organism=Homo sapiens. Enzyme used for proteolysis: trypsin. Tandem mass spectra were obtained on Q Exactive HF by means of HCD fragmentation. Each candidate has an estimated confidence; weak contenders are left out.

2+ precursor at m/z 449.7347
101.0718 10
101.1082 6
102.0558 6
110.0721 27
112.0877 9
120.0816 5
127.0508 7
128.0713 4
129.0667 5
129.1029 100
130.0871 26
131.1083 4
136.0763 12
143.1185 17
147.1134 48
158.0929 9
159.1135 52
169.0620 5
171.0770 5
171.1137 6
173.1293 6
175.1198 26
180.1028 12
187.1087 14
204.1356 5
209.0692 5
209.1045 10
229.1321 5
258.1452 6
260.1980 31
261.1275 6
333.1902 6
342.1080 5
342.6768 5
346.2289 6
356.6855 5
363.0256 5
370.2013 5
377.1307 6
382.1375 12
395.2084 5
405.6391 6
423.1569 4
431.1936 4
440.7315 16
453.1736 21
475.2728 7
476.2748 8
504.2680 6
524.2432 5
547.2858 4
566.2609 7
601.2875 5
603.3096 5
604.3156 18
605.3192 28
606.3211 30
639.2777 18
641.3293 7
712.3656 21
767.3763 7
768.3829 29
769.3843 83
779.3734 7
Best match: SVAHEDIK (99%)
Formula: C38H63N11O14
Calculated mass: 897.4556 Da
Mass error: -0.8 ppm
Matched intensity: 48%
Backbone bonds with an ion: 6 of 7
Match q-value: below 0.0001
Neutral mass: 897.455 Da
Stretches of unproven order: S1-V2
Peak assignments: 101.1082 (imm. K) | 102.0558 (imm. E) | 110.0721 (imm. H) | 129.1029 (y1-H2O) | 130.0871 (y1-NH3) | 147.1134 (y1) | 159.1135 (a2) | 187.1087 (b2) | 258.1452 (b3) | 260.1980 (y2) | 356.6855 (y6 2+) | 382.1375 (internal-HED) | 395.2084 (b4) | 440.7315 (p-H2O 2+) | 453.1736 (internal-AHED) | 504.2680 (y4) | 524.2432 (b5) | 639.2777 (b6) | 641.3293 (y5) | 712.3656 (y6)